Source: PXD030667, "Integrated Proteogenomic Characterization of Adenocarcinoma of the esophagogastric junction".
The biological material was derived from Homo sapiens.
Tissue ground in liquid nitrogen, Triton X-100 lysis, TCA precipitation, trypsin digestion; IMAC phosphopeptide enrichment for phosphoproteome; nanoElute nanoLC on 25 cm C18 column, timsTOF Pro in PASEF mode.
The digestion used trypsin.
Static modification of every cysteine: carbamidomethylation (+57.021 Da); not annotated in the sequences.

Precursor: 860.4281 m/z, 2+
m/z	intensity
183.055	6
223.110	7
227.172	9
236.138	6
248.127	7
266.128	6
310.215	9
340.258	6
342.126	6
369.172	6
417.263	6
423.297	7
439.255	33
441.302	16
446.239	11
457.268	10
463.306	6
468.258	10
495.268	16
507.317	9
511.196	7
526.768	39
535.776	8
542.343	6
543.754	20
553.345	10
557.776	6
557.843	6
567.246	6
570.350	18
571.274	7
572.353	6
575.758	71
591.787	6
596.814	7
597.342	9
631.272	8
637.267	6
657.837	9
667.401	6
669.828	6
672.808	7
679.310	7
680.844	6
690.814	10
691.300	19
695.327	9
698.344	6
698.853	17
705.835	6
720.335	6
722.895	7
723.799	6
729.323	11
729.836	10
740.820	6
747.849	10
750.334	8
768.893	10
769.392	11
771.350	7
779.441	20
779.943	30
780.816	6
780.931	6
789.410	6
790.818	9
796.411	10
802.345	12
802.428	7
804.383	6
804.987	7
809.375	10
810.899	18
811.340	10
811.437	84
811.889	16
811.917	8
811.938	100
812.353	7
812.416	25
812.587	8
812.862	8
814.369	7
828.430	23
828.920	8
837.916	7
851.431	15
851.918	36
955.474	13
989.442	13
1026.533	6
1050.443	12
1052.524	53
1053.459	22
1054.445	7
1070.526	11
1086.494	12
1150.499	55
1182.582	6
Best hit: ILLTEPPM(ox)NPT(ph)KNR
Estimated confidence: very strong
Lower-ranked matches: none close
Molecular formula: C71H123N20O25PS; Monoisotopic mass: 1718.8427 Da; Mass error: -0.6 ppm; Share of listed intensity explained: 48%; Bonds covered: 8 of 13; From protein: Actin-related protein 2 (ACTR2, P61160); Position in protein: 107-120; Measured neutral mass: 1718.842 Da; Stretches of unproven order: P7-M8, P10-T11, K12-R14
Fragment assignments:
417.26,y3+
695.33,y5+
809.38,y6+
1053.46,y8+
1150.50,y9+
575.76,y9++
690.81,y11++
227.17,b2+
340.26,b3+
441.30,b4+
570.35,b5+
667.40,b6+
597.34,y5-H3PO4+
955.47,y8-H3PO4+
1052.52,y9-H3PO4+
526.77,y9-H3PO4++
567.25,y9-NH3++
631.27,y10-H2O++
698.34,y12-H3PO4++
423.30,b4-H2O+
811.44,prec-H3PO4++
828.43,prec-CH4SO++
851.43,prec-H2O++
851.92,prec-NH3++
457.27,LLTE internal
811.94,prec-H3PO4++ M+1